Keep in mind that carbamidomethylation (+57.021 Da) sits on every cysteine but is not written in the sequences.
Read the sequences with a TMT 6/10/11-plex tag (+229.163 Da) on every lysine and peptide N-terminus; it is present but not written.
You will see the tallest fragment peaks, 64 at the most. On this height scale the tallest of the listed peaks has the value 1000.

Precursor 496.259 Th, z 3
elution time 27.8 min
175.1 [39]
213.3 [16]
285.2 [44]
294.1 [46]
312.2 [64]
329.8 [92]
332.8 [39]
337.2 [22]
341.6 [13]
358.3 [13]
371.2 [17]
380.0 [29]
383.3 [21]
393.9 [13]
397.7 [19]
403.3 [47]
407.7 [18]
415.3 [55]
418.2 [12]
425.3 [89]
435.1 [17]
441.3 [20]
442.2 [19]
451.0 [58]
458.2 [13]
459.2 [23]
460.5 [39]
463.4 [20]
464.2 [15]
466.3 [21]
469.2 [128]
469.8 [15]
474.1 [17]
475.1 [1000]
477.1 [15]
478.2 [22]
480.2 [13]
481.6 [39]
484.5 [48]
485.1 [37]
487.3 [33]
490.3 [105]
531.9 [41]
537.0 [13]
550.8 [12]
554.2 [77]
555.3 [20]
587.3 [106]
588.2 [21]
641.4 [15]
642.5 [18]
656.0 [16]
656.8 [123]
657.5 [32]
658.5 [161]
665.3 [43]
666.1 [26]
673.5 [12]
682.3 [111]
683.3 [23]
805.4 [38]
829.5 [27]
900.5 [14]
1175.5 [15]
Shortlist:
1. QTQAM[Oxidation]QELHR: 99%
Calculated mass: 1485.7561 Da
Backbone bonds with an ion: 8 of 9
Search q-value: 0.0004
Protein match: GTPase IMAP family member 4 (GIMAP4, Q9NUV9)
Position in protein: 236-245
Taxon: Homo sapiens
Residues whose order the peaks leave open: Q1-T2
Annotation: 175.1: y1, 312.2: y2, 329.8: b4++, 332.8: y5-H2O++, 403.3: b5++, 415.3: y6++, 425.3: y3, 459.2: b2, 490.3: p-H2O+++, 531.9: b7++, 554.2: y4, 555.3: y4 M+1, 587.3: b3, 656.8: b9++, 658.5: b4, 665.3: y5-NH3, 682.3: y5, 683.3: y5 M+1, 805.4: b5, 829.5: y6, 900.5: y7

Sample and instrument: The sample was prepared from Homo sapiens. The digestion used trypsin. Acquisition details: instrument Orbitrap Fusion Lumos, fragmentation CID. Fragment m/z values are accurate only to about 0.5.